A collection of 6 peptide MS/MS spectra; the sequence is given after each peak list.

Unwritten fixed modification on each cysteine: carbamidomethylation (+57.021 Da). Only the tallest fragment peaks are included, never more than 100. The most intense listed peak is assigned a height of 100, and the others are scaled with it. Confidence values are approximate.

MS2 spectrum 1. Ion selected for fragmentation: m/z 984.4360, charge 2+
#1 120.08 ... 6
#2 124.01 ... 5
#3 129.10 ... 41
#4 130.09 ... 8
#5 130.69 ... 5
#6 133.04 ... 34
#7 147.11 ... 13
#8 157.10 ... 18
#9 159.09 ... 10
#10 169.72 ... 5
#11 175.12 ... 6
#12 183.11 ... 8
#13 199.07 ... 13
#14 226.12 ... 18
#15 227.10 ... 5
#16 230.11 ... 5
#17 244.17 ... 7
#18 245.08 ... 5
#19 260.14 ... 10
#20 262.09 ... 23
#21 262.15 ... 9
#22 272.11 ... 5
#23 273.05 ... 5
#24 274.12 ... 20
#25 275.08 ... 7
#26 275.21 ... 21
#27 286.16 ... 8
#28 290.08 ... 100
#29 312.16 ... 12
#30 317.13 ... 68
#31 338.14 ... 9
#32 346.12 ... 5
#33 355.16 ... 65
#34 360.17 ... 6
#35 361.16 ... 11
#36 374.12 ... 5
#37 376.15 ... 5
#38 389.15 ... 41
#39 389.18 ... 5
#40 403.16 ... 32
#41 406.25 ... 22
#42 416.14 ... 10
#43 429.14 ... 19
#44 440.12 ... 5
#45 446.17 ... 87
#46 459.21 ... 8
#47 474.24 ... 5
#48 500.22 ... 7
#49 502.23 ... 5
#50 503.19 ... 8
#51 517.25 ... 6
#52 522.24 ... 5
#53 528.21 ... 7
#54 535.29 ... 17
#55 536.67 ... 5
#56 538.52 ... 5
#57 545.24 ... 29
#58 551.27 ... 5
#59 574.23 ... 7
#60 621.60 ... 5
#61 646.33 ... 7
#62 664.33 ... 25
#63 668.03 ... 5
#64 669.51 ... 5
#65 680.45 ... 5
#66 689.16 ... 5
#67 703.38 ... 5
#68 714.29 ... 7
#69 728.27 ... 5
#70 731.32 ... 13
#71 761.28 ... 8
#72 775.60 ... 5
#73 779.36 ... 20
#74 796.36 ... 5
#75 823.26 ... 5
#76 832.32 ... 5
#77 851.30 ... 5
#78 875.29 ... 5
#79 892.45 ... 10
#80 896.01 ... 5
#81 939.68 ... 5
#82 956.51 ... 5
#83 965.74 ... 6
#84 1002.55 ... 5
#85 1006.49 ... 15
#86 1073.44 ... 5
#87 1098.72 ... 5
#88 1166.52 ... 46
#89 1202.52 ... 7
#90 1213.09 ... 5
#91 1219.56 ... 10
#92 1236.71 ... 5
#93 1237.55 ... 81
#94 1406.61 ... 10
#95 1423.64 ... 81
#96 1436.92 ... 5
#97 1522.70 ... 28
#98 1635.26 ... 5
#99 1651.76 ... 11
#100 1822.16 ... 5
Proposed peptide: (carb)-ICEVWACNLDEEMKK [99%]
Precursor mass error: -0.6 ppm | Share of listed intensity explained: 65% | Order taken from the database: none
Peak labels: {"147.11": "y1+", "275.21": "y2+", "406.25": "y3+", "535.29": "y4+", "664.33": "y5+", "779.36": "y6+", "892.45": "y7+", "1006.49": "y8+", "1166.52": "y9+", "1237.55": "y10+", "1423.64": "y11+", "1522.70": "y12+", "1651.76": "y13+", "157.10": "b1+", "317.13": "b2+", "446.17": "b3+", "545.24": "b4+", "731.32": "b5+", "130.09": "y1-NH3+", "646.33": "y5-H2O+", "1406.61": "y11-NH3+", "129.10": "a1+", "517.25": "a4+", "245.08": "internal DE", "260.14": "internal MK", "262.09": "internal CE-CO", "275.08": "internal CN", "286.16": "internal VW", "290.08": "internal CE", "346.12": "internal ACN", "374.12": "internal DEE", "389.15": "internal CEV", "389.18": "internal EMK", "503.19": "internal CNLD", "133.04": "immonium C(cam)", "159.09": "immonium W"}

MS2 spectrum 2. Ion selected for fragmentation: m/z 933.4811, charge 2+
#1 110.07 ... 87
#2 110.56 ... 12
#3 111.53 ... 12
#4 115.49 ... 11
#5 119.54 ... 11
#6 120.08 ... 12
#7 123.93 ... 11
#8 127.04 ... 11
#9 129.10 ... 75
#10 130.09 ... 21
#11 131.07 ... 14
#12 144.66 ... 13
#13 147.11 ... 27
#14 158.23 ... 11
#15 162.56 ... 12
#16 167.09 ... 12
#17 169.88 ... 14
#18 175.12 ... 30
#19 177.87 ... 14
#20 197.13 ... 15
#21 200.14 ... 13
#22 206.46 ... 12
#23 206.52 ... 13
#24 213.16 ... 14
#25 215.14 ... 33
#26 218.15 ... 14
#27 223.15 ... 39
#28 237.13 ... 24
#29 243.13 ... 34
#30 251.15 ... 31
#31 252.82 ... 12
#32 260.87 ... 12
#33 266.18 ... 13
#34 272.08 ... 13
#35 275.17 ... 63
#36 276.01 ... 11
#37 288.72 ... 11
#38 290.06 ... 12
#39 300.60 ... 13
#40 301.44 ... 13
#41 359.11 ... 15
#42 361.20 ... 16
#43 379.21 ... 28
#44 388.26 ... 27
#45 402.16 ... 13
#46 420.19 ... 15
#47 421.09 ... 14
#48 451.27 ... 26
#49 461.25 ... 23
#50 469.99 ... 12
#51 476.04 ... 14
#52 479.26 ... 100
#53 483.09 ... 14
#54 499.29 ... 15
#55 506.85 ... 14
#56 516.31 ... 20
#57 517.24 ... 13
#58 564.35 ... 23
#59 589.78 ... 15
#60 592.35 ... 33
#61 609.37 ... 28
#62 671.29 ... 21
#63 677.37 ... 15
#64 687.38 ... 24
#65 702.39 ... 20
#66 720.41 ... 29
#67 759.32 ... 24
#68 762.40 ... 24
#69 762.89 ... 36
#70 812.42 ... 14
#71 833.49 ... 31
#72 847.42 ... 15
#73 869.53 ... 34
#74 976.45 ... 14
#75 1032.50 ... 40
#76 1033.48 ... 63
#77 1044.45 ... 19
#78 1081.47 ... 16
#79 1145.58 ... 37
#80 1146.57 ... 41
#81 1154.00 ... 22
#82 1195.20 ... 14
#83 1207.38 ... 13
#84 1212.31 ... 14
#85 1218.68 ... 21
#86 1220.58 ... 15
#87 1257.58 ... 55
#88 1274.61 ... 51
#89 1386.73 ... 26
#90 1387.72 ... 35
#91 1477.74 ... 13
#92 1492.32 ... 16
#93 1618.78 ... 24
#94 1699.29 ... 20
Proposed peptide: EIVHIQIGQ(deam)CGNQIGAK [98%]
Precursor mass error: +0.6 ppm | Share of listed intensity explained: 56% | Order taken from the database: E1-I2, G11-N12
Peak labels: {"147.11": "y1+", "218.15": "y2+", "275.17": "y3+", "388.26": "y4+", "516.31": "y5+", "687.38": "y7+", "847.42": "y8+", "976.45": "y9+", "1033.48": "y10+", "517.24": "y10++", "1146.57": "y11+", "1274.61": "y12+", "1387.72": "y13+", "762.89": "y14++", "812.42": "y15++", "243.13": "b2+", "479.26": "b4+", "592.35": "b5+", "720.41": "b6+", "833.49": "b7+", "129.10": "y1-H2O+", "130.09": "y1-NH3+", "200.14": "y2-H2O+", "499.29": "y5-NH3+", "1257.58": "y12-NH3+", "461.25": "b4-H2O+", "702.39": "b6-H2O+", "215.14": "a2+", "451.27": "a4+", "564.35": "a5+", "213.16": "internal IV", "223.15": "internal HI-CO", "237.13": "internal VH", "251.15": "internal HI", "379.21": "internal HIQ", "110.07": "immonium H"}

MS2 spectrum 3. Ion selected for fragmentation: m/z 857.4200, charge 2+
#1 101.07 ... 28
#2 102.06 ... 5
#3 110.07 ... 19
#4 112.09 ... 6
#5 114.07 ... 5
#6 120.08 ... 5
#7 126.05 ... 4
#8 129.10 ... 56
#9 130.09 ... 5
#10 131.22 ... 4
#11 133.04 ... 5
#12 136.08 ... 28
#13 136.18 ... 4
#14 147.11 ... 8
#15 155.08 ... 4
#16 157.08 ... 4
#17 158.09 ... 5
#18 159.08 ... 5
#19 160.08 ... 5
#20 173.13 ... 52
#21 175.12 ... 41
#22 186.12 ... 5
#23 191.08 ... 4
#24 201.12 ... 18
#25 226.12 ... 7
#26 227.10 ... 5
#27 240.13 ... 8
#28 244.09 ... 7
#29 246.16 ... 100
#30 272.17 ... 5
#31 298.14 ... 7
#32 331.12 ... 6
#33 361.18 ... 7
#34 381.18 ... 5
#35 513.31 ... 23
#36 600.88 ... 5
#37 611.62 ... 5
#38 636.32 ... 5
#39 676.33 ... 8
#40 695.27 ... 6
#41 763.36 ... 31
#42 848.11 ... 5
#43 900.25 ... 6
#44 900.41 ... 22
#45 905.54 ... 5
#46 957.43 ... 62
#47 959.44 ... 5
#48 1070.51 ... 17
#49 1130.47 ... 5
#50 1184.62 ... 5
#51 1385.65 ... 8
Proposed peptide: SIQN(deam)SLLGHSSVEDAR [90%] / SIQ(deam)NSLLGHSSVEDAR [10%]
Same sequence; the site is what is uncertain.
Precursor mass error: -4.4 ppm | Share of listed intensity explained: 62% | Order taken from the database: S1-I2, N4-L6, S11-E13
Peak labels (best match): {"175.12": "y1+", "246.16": "y2+", "361.18": "y3+", "676.33": "y6+", "763.36": "y7+", "900.41": "y8+", "957.43": "y9+", "1070.51": "y10+", "1385.65": "y13+", "201.12": "b2+", "158.09": "y1-NH3+", "173.13": "a2+", "244.09": "internal QN(deam)", "331.12": "internal QN(deam)S", "101.07": "immonium Q", "102.06": "immonium E", "110.07": "immonium H", "112.09": "immonium R-NH3"}

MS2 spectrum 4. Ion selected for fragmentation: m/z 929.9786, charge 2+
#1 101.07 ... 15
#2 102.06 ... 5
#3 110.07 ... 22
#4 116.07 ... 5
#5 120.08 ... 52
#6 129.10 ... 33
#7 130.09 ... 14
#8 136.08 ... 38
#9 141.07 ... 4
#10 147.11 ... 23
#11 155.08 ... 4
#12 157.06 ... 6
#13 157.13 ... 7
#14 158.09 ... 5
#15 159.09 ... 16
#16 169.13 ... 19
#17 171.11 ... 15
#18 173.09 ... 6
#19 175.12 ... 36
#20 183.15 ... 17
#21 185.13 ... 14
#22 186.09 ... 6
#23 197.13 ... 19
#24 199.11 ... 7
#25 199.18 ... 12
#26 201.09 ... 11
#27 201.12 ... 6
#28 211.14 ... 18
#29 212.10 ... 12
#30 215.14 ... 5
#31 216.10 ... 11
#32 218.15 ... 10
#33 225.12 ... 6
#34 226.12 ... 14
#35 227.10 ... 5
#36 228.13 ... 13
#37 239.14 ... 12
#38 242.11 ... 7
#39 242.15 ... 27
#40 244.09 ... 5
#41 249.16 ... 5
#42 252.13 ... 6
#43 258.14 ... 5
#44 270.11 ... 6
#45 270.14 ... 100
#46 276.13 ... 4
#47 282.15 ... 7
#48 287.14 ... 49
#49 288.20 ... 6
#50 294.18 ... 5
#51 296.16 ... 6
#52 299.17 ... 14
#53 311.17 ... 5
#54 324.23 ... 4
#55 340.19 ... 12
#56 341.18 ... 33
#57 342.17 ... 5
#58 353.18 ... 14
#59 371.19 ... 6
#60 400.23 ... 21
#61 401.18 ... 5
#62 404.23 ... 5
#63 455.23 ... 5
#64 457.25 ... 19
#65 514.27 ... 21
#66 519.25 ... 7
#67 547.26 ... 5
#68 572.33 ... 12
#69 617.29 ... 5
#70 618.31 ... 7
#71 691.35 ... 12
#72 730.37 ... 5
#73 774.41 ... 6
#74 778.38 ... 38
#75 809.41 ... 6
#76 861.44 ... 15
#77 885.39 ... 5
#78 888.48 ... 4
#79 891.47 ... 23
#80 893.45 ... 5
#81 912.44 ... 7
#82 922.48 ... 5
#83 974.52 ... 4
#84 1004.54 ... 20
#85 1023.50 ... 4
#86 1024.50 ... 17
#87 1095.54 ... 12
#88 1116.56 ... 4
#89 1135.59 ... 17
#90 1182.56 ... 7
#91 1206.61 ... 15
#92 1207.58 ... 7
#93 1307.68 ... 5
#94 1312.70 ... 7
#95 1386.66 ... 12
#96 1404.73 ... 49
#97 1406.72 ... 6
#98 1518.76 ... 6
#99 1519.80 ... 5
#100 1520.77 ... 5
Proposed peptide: (ac)-NIANPTAMLLSASNMLR [99%]
Precursor mass error: -0.8 ppm | Share of listed intensity explained: 33% | Order taken from the database: A12-M15
Peak labels: {"175.12": "y1+", "288.20": "y2+", "691.35": "y6+", "778.38": "y7+", "891.47": "y8+", "1004.54": "y9+", "1135.59": "y10+", "1206.61": "y11+", "1307.68": "y12+", "1404.73": "y13+", "1518.76": "y14+", "157.06": "b1+", "270.14": "b2+", "341.18": "b3+", "455.23": "b4+", "158.09": "y1-NH3+", "252.13": "b2-H2O+", "242.15": "a2+", "299.17": "internal IAN", "401.18": "internal PTAM"}

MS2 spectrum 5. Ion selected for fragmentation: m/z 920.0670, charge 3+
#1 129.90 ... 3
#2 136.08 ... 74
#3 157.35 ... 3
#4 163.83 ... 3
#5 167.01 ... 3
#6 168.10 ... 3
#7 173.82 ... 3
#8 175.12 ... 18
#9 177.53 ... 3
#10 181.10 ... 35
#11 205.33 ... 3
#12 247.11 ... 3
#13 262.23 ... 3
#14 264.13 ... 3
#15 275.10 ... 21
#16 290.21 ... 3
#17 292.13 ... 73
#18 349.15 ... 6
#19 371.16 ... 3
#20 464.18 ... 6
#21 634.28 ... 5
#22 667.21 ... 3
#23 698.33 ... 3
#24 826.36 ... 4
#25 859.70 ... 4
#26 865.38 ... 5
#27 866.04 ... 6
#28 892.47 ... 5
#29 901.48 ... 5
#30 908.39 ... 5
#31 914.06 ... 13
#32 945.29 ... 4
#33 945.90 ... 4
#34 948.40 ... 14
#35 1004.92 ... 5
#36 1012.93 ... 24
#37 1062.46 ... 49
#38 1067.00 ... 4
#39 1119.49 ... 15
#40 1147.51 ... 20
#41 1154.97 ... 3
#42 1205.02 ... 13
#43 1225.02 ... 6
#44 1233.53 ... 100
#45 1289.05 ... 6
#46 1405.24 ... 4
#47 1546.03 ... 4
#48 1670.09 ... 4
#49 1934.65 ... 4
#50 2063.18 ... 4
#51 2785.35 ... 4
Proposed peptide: YQGDGIVEDEEETMENNEEKKDR selected as M+1 [90%]
Share of listed intensity explained: 74% | Order taken from the database: G5-I6, D9-E10, E11-D22
Peak labels: {"175.12": "y1+", "826.36": "y13++", "948.40": "y15++", "1012.93": "y16++", "1062.46": "y17++", "1147.51": "y19++", "1205.02": "y20++", "1233.53": "y21++", "865.38": "y22+++", "292.13": "b2+", "349.15": "b3+", "464.18": "b4+", "634.28": "b6+", "1225.02": "y21-NH3++", "1289.05": "y22-NH3++", "275.10": "b2-NH3+", "264.13": "a2+", "914.06": "parent-NH3+++", "136.08": "immonium Y"}

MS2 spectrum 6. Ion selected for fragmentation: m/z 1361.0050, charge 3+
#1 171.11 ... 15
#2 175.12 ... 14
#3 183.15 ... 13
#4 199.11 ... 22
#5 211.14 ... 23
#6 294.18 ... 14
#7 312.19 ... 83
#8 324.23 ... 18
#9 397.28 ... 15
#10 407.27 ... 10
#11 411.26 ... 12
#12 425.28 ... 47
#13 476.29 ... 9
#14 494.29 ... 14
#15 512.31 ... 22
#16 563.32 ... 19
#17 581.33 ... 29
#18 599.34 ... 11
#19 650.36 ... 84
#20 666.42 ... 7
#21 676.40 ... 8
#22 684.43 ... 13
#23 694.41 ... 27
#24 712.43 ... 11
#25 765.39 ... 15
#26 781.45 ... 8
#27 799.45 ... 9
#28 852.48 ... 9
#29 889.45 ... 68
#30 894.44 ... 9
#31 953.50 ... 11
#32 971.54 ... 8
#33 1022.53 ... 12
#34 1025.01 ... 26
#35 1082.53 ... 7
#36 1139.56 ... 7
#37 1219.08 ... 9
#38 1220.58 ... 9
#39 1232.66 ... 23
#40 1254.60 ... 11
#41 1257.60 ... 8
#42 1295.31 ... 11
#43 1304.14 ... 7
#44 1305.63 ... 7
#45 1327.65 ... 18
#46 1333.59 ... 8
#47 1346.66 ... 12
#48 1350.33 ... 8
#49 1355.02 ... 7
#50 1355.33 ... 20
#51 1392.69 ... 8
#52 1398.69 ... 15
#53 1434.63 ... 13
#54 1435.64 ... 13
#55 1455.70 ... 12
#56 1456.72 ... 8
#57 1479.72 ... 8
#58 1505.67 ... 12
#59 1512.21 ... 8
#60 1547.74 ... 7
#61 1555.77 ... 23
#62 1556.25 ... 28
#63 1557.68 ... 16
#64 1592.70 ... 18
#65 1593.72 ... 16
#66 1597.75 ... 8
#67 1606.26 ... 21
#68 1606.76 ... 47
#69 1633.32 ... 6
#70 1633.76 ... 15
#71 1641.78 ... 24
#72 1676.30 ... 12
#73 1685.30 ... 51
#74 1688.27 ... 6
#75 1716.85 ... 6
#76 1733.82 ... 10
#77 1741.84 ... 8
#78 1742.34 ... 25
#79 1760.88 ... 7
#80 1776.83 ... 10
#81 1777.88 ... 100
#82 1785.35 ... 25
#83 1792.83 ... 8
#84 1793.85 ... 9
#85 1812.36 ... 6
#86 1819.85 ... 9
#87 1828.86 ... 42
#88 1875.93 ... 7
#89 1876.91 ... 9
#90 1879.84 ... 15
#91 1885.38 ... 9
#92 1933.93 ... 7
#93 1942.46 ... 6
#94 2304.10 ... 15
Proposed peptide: TPLLSSLSATSNNSTVACIDRN(deam)GLQSCPIKEDSFLQR [95%]
Precursor mass error: +1.0 ppm | Share of listed intensity explained: 74% | Order taken from the database: T1-P2, N12-T15, C18-I19, R21-N22, G23-Q25, P28-I29, S33-Q36
Peak labels: {"175.12": "y1+", "650.36": "y5+", "765.39": "y6+", "894.44": "y7+", "1022.53": "y8+", "1232.66": "y10+", "1392.69": "y11+", "1479.72": "y12+", "1777.88": "y15+", "889.45": "y15++", "1025.01": "y17++", "1082.53": "y18++", "1219.08": "y20++", "1254.60": "y21++", "1304.14": "y22++", "1512.21": "y26++", "1606.26": "y28++", "1641.78": "y29++", "1685.30": "y30++", "1741.84": "y31++", "1785.35": "y32++", "1828.86": "y33++", "1885.38": "y34++", "199.11": "b2+", "312.19": "b3+", "425.28": "b4+", "512.31": "b5+", "599.34": "b6+", "712.43": "b7+", "799.45": "b8+", "971.54": "b10+", "2304.10": "b22+", "1760.88": "y15-NH3+", "1597.75": "y28-NH3++", "1676.30": "y30-H2O++", "1776.83": "y32-NH3++", "1819.85": "y33-H2O++", "1876.91": "y34-NH3++", "294.18": "b3-H2O+", "407.27": "b4-H2O+", "494.29": "b5-H2O+", "581.33": "b6-H2O+", "694.41": "b7-H2O+", "781.45": "b8-H2O+", "852.48": "b9-H2O+", "1456.72": "b15-H2O+", "171.11": "a2+", "397.28": "a4+", "684.43": "a7+", "1355.02": "parent-H2O+++", "1355.33": "parent-NH3+++", "183.15": "internal PL-CO", "211.14": "internal PL", "324.23": "internal PLL", "411.26": "internal PLLS", "1606.76": "y28++ iso1", "1742.34": "y31++ iso1"}

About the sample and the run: Taxonomy: Homo sapiens. The digesting enzyme was trypsin. Fragmentation technique: HCD.